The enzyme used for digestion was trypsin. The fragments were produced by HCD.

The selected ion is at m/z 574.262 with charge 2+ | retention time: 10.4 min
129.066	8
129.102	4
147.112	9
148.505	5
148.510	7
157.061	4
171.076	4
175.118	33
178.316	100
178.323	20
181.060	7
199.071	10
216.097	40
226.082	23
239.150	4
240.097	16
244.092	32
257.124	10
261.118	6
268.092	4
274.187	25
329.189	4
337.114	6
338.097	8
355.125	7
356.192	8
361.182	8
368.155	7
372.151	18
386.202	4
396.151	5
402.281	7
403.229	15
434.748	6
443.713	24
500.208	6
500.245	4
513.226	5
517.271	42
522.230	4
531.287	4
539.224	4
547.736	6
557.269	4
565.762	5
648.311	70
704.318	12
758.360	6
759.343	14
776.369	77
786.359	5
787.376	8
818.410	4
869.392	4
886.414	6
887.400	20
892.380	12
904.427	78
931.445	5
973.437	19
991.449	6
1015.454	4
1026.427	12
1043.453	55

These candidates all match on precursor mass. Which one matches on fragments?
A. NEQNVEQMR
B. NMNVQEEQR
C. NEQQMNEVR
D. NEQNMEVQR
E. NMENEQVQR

Answer: C

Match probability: 99%
Ion assignments:
175.118	y1
274.187	y2
403.229	y3
517.271	y4
648.311	y5
776.369	y6
904.427	y7
244.092	b2
372.151	b3
500.208	b4
386.202	y3-NH3
500.245	y4-NH3
758.360	y6-H2O
759.343	y6-NH3
886.414	y7-H2O
887.400	y7-NH3
443.713	y7-H2O++
1015.454	y8-H2O
226.082	b2-H2O
355.125	b3-NH3
216.097	a2
257.124	internal QQ